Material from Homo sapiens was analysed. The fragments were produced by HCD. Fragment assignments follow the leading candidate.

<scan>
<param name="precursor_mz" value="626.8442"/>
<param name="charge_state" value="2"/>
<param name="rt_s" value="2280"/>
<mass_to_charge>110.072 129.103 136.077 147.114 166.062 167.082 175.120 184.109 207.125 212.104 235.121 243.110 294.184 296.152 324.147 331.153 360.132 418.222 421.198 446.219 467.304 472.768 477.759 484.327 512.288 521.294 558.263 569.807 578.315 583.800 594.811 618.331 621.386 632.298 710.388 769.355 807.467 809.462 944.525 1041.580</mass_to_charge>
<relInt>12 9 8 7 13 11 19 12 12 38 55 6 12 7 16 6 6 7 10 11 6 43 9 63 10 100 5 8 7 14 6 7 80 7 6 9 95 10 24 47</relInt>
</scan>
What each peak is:
ion	m/z
H immonium	110.07
y1	175.12
a2	184.11
int(PH-CO)	207.13
b2	212.10
int(PH)	235.12
int(HW-CO)	296.15
int(HW)	324.15
a4	418.22
int(PHW)	421.20
b4	446.22
y4-NH3	467.30
y7++	472.77
y4	484.33
y8++	521.29
int(PHWH)	558.26
y9-NH3++	569.81
y9++	578.32
precursor-NH3++	618.33
y5	621.39
b5	632.30
b6	769.36
y6	807.47
y7	944.53
y8	1041.58
Ranked matches:
#1 PNPHWHPVLR	0.99
Calculated monoisotopic mass: 1251.6625 Da; Mass error: +9.0 ppm; Share of listed intensity explained: 84%; Taxon: Homo sapiens; Measured neutral mass: 1251.674 Da; Stretches of unproven order: P7-L9